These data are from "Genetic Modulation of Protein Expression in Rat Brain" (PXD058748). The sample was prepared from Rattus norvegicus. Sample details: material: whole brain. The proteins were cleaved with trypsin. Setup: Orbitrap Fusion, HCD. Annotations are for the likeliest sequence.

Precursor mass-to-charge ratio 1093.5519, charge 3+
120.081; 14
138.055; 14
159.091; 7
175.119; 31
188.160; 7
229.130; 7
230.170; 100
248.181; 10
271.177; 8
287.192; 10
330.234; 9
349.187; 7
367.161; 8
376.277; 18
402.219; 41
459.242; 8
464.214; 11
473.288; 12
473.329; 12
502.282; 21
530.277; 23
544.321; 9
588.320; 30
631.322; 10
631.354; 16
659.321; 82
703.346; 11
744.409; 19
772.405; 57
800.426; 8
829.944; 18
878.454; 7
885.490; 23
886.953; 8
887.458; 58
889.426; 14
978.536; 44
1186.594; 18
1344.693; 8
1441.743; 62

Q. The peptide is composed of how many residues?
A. 26 residues.

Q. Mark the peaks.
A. y_1 175.12 | y_4 473.29 | y_5 544.32 | y_6 631.35 | y_9 978.54 | b_1 287.19 | b_2 402.22 | b_3 459.24 | b_4 530.28 | b_5 659.32 | b_6 772.41 | b_7 885.49 | b_9 1186.59 | b_11++ 829.94 | b_12++ 887.46 | y_2-NH3 271.18 | y_13-CH4SO 1344.69 | y_14-CH4SO 1441.74 | b_12-H2O++ 878.45 | a_4 502.28 | a_5 631.32 | a_6 744.41 | internal DK(+229.16)D 588.32 | internal DK(+229.16)DD 703.35 | imm F 120.08 | imm W 159.09 | intact tag 230.17

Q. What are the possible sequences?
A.
1. (+229.16)-GDGAELIWDK(+229.16)DDPPAM(+15.99)DFVTSAANLR | near certain, 99%

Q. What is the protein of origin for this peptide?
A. SUMO-activating enzyme subunit 2 (Uba2, B1WC32), residues 336 to 361.

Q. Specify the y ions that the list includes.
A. y1, y4, y5, y6 and y9.

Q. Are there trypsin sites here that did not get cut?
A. 1, C-terminal to K10.

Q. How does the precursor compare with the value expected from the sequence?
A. The theoretical value, m/z 1093.5516, yields a relative error of +0.2 ppm.